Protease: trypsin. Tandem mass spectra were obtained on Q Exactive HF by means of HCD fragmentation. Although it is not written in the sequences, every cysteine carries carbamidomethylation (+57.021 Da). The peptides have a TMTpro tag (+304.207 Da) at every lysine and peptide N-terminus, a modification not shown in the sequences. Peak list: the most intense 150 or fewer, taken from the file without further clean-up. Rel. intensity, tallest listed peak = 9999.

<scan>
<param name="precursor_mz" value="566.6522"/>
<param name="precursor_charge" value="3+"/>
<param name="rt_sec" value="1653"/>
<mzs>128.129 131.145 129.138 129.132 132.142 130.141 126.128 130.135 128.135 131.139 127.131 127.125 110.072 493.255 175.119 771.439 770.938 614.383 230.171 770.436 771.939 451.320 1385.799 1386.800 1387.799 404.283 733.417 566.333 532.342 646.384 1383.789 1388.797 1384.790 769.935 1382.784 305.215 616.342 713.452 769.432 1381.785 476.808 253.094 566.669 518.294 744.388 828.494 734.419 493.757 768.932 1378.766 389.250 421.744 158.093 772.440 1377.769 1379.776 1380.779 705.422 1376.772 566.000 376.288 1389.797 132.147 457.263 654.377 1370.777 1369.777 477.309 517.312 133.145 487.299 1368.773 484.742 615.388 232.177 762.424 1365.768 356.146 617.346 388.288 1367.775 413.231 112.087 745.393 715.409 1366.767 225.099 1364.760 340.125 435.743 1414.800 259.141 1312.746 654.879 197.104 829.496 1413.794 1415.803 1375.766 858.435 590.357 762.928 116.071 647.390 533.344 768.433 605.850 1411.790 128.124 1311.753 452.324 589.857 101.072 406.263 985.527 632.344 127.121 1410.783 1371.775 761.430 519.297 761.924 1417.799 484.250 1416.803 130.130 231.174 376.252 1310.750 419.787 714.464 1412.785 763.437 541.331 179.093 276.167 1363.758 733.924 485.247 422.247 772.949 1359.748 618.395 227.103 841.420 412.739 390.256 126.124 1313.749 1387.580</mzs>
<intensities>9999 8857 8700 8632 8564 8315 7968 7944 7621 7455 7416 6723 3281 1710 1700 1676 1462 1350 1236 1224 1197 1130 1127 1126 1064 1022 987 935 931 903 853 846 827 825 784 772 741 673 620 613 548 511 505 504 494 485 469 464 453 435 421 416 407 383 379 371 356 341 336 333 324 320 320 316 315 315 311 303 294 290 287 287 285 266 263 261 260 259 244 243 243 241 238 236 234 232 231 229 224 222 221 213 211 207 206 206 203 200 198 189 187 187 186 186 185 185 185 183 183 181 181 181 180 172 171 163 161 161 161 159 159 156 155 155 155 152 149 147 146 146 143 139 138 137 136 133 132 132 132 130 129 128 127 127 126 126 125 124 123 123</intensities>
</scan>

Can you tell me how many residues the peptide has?
9 residues long.

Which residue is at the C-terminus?
Lysine, i.e. K.

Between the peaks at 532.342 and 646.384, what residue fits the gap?
The spacing of 114.042 matches asparagine (N), whose residue mass is 114.043.

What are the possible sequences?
{"VQNSHDVYK": "99%"}

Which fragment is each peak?
128.129 is tag reporter | 131.145 is tag reporter | 129.138 is tag reporter | 129.132 is tag reporter | 132.142 is tag reporter | 130.141 is tag reporter | 126.128 is tag reporter | 130.135 is tag reporter | 128.135 is tag reporter | 131.139 is tag reporter | 127.131 is tag reporter | 127.125 is tag reporter | 110.072 is imm. H | 493.255 is b6²⁺ | 614.383 is y2 | 451.320 is y1 | 404.283 is b1 | 733.417 is b4 | 532.342 is b2 | 646.384 is b3 | 305.215 is intact tag | 713.452 is y3 | 734.419 is b4 13C | 493.757 is b6²⁺ 13C | 705.422 is a4 | 376.288 is a1 | 132.147 is tag reporter | 133.145 is tag reporter | 484.742 is b6-NH3²⁺ | 615.388 is y2 13C | 715.409 is b4-H2O | 340.125 is internal SHD | 435.743 is b5²⁺ | 647.390 is b3 13C | 533.344 is b2 13C | 128.124 is tag reporter | 452.324 is y1 13C | 101.072 is imm. Q | 127.121 is tag reporter | 484.250 is b6-H2O²⁺ | 130.130 is tag reporter | 485.247 is b6-NH3²⁺ 13C | 618.395 is a3 | 126.124 is tag reporter
Another precursor seems to contribute: TKNPEEITR [z=3] - 175.119 is y1 | 276.167 is y2 | 389.250 is y3 | 518.294 is y4 | 744.388 is y6 | 858.435 is y7